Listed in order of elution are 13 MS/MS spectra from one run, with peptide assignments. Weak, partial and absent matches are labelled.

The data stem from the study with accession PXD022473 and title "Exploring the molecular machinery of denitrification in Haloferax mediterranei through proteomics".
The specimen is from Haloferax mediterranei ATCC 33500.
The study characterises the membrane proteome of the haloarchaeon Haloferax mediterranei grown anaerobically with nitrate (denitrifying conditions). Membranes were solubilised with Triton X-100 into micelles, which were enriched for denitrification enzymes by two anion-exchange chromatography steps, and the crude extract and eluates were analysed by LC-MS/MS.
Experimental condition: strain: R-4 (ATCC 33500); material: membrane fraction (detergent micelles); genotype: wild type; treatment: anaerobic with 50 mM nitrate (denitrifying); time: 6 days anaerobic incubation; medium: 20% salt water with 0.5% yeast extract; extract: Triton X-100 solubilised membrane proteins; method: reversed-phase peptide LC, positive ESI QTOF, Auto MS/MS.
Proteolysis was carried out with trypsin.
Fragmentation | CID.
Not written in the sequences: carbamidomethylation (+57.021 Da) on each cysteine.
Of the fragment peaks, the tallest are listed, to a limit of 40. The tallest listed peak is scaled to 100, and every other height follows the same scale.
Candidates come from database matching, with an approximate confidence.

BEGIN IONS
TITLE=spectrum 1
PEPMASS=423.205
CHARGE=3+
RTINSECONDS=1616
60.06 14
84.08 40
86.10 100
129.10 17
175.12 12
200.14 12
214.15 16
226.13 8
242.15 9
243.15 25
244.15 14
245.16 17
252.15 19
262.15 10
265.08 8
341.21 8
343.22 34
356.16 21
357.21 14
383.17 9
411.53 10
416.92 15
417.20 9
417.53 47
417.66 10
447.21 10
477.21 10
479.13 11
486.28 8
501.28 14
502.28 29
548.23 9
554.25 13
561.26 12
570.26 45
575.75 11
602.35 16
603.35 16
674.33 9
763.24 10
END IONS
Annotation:
* 86.10 = imm(L/I)
* 417.53 = precursor-NH3+++
* 570.26 = y9++
* 84.08 = imm(K-NH3)
* 356.16 = y5++
* 200.14 = b2
* 175.12 = y1
* 561.26 = y9-H2O++
* 477.21 = y7++
* 417.20 = precursor-H2O+++
Leading candidate: KADIEQQIER with a calcium ion in place of two protons (+37.947 Da); the site is not settled
Reliability: 90%

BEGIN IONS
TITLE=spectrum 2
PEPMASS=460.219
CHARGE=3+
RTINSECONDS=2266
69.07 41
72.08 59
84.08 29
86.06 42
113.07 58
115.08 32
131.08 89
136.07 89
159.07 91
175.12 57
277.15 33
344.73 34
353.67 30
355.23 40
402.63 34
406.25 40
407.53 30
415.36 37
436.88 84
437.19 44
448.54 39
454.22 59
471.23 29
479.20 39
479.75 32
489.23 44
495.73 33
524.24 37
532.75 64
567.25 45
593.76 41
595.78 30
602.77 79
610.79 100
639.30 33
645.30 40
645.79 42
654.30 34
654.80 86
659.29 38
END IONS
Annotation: no ion series assigned
Leading candidate: no reliable match

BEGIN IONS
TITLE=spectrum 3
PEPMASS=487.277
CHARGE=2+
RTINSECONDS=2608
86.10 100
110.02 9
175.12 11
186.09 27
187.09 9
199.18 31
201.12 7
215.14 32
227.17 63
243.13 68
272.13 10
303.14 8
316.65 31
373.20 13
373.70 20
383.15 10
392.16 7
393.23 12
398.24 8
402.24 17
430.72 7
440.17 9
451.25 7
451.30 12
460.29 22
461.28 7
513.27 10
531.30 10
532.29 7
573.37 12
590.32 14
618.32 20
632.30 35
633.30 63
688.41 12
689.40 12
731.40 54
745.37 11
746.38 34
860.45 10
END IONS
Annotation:
* 86.10 = imm(L/I)
* 186.09 = b2
* 460.29 = y4
* 688.41 = y6
* 573.37 = y5
* 175.12 = y1
* 513.27 = b5
* 383.15 = b4-NH3
* 451.25 = y8++
Leading candidate: ANVDIATIR with an M+1 precursor
Reliability: 99%

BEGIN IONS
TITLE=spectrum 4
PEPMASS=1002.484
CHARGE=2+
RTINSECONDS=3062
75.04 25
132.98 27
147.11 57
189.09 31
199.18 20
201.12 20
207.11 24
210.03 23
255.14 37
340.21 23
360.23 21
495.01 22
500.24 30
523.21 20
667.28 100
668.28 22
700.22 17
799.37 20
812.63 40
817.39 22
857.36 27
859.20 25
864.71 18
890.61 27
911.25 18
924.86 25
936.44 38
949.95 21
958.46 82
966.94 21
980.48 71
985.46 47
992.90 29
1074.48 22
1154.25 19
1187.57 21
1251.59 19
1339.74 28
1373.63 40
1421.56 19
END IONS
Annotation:
* 147.11 = y1
* 1373.63 = y13
* 500.24 = b5-H2O
* 1074.48 = y10
* 817.39 = b8
* 360.23 = y3
* 1187.57 = y11
* 201.12 = b2
* 799.37 = b8-H2O
Leading candidate: TVESTLGELNNDQGAN[+0.9840]NVK
Reliability: 35%
Alternatives: TVESTLGELNN[+0.9840]DQGANNVK (20%); TVESTLGELN[+0.9840]NDQGANNVK (15%); TVESTLGELNNDQ[+0.9840]GANNVK (10%)

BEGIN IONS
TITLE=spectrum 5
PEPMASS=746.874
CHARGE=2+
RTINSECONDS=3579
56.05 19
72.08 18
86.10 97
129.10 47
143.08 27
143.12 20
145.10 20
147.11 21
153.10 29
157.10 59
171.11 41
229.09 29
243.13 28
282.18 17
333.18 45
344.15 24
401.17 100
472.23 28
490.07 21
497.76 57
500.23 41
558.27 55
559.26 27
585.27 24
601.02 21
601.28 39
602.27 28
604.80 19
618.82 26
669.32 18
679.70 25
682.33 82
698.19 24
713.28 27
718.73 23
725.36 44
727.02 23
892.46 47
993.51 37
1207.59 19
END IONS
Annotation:
* 401.17 = b3
* 86.10 = imm(L/I)
* 682.33 = y6
* 157.10 = b1
* 892.46 = y8
* 129.10 = a1
* 333.18 = y3
* 500.23 = b4
* 601.28 = b5
* 993.51 = y9
* 585.27 = y5
* 1207.59 = y11
* 72.08 = imm(V)
Leading candidate: [+43.0058]-IEDVTPIPHDGTR
Reliability: 90%

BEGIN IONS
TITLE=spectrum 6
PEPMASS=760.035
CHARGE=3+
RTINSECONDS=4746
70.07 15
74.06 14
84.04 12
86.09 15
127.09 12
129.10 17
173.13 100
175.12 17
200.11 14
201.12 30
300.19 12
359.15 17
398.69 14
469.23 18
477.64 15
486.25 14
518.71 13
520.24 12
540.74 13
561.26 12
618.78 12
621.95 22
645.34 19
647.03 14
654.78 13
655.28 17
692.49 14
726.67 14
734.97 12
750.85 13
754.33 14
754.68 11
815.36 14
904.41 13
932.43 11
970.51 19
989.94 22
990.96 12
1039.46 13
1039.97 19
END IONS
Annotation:
* 173.13 = a2
* 201.12 = b2
* 989.94 = y17++
* 645.34 = y5
* 970.51 = y8
* 1039.97 = y18++ isotope
* 175.12 = y1
* 70.07 = imm(P)
* 86.09 = imm(L/I)
* 74.06 = a1
* 1039.46 = y18++
* 300.19 = b3
* 84.04 = imm(E-H2O)
* 932.43 = y16++
Leading candidate: TVVDGEQVVDLDPDIGYLHR + a potassium ion in place of a proton (+37.956 Da) (site open)
Reliability: 40%

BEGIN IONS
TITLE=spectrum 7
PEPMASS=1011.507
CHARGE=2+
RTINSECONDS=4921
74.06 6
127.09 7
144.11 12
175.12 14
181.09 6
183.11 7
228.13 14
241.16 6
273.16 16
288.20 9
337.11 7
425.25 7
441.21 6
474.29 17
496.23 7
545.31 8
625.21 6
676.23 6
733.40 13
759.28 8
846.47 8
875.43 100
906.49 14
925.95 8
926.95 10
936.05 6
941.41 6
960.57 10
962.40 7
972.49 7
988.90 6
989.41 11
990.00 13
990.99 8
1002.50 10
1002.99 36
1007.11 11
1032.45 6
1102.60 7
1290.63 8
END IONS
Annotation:
* 875.43 = y16++
* 1002.99 = precursor-NH3++
* 474.29 = y3
* 273.16 = b2
* 175.12 = y1
* 733.40 = y6
* 144.11 = a1
* 1002.50 = precursor-H2O++
* 288.20 = y2
* 925.95 = y17++
* 545.31 = y4
* 846.47 = y7
* 1102.60 = y9
* 74.06 = imm(T)
Leading candidate: K[+43.0058]TPSSSTGMQQLTSAWLR
Reliability: 80%
Alternatives: [+43.0058]-KTPSSSTGMQQLTSAWLR (10%)

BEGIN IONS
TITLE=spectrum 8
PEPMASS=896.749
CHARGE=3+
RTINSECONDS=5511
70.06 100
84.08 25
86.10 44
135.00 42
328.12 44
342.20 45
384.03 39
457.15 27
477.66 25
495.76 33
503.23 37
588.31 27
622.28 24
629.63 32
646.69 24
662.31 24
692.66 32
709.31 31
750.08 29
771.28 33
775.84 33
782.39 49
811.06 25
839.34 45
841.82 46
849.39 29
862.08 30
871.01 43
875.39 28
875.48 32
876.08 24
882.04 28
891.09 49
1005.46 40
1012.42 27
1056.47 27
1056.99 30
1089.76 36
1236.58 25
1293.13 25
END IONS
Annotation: no ion series assigned
Leading candidate: no confident match

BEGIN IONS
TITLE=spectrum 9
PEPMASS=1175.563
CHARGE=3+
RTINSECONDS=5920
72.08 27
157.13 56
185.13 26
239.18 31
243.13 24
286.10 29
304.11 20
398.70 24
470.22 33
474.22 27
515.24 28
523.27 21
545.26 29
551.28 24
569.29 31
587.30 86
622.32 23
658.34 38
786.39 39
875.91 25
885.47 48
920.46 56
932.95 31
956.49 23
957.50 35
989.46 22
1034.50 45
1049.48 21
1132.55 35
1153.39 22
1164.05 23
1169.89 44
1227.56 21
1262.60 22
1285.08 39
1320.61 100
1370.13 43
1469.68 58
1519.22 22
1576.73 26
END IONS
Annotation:
* 1320.61 = y25++
* 587.30 = b6
* 1469.68 = y28++
* 920.46 = y8
* 157.13 = a2
* 885.47 = b9
* 1034.50 = y9
* 1169.89 = precursor-NH3+++
* 1370.13 = y26++
* 786.39 = b8
* 1285.08 = y24++
* 658.34 = b7
* 470.22 = b5-H2O
* 569.29 = b6-H2O
* 286.10 = STD-H2O internal
* 72.08 = imm(V)
* 1576.73 = y30++
* 185.13 = b2
* 243.13 = IE internal
* 956.49 = b10
* 622.32 = y5
* 1519.22 = y29++
* 1262.60 = y11
* 1227.56 = y23++
* 523.27 = y4
* 1049.48 = y19++
* 304.11 = STD internal
Leading candidate: ALSTDVAQVADGAEVTQADIEGVIDNPSNVNYAR, carrying a sodium ion in place of a proton (+21.982 Da) at an undetermined site
Reliability: 40%

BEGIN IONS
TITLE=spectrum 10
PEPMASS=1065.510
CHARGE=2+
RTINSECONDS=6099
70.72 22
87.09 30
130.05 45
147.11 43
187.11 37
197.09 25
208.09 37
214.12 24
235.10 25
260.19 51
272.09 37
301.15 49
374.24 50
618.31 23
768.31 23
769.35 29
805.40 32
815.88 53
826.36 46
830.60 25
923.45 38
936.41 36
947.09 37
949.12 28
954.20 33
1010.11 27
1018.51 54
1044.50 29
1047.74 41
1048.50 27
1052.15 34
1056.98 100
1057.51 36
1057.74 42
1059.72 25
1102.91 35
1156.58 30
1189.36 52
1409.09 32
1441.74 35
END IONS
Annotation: no ion series assigned
Leading candidate: unassigned

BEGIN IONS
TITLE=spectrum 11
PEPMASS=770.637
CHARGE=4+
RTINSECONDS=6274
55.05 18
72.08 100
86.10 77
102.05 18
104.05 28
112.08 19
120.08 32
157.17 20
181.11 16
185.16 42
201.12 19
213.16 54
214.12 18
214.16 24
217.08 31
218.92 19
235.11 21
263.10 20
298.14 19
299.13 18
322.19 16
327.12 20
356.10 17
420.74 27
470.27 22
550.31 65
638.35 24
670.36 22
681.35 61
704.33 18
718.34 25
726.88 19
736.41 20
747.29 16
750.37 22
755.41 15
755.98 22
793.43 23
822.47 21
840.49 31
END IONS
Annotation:
* 72.08 = imm(V)
* 86.10 = imm(L/I)
* 550.31 = y4
* 681.35 = y5
* 213.16 = b2
* 185.16 = a2
* 120.08 = imm(F)
* 840.49 = b9
* 217.08 = DT internal
* 104.05 = imm(M)
* 670.36 = b7
* 822.47 = b9-H2O
* 201.12 = TV internal
* 214.12 = VN internal
* 102.05 = imm(E)
* 322.19 = y2
Leading candidate: VLAGETVAVVNAEDTVITGSEEDVMGK[+43.0058]FR
Reliability: 40%

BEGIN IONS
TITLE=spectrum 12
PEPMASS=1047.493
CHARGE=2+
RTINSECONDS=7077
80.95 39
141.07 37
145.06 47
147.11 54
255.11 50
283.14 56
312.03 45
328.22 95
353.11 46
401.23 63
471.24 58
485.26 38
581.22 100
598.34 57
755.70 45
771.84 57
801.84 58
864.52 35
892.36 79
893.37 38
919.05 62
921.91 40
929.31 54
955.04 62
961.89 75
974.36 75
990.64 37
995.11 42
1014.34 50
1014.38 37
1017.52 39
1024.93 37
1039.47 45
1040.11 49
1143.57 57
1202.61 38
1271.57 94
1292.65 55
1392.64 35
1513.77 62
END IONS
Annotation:
* 581.22 = b6
* 892.36 = b9
* 1513.77 = y13
* 145.06 = b2
* 353.11 = b4
* 1202.61 = y10
Leading candidate: SGADLDPVDYFIEGGTLFR, carrying a sodium ion in place of a proton (+21.982 Da) at an undetermined site
Reliability: 25%

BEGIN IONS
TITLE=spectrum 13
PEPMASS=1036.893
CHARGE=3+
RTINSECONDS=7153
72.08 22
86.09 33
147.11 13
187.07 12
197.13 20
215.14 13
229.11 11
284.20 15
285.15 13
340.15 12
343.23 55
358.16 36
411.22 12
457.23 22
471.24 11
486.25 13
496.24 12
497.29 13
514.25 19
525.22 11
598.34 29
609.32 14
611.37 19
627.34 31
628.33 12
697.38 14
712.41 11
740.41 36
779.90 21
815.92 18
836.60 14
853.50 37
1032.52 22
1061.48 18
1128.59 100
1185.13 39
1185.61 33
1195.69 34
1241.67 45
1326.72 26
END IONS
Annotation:
* 1128.59 = y22++
* 343.23 = y3
* 1241.67 = y24++
* 1185.13 = y23++
* 853.50 = b8
* 358.16 = b3
* 740.41 = b7
* 1195.69 = y11
* 86.09 = imm(L/I)
* 627.34 = b6
* 598.34 = y11++
* 1326.72 = y26++
* 457.23 = b4
* 72.08 = imm(V)
* 197.13 = PV internal
* 514.25 = b5
* 284.20 = GIL internal
* 609.32 = b6-H2O
* 486.25 = a5
* 147.11 = y1
* 285.15 = VGQ internal
* 215.14 = a2
* 496.24 = b5-H2O
* 340.15 = b3-H2O
Leading candidate: ELDVGILLPETGDLAAVGQPMIQAAQIPVK, carrying a sodium ion in place of a proton (+21.982 Da) at an undetermined site
Reliability: 40%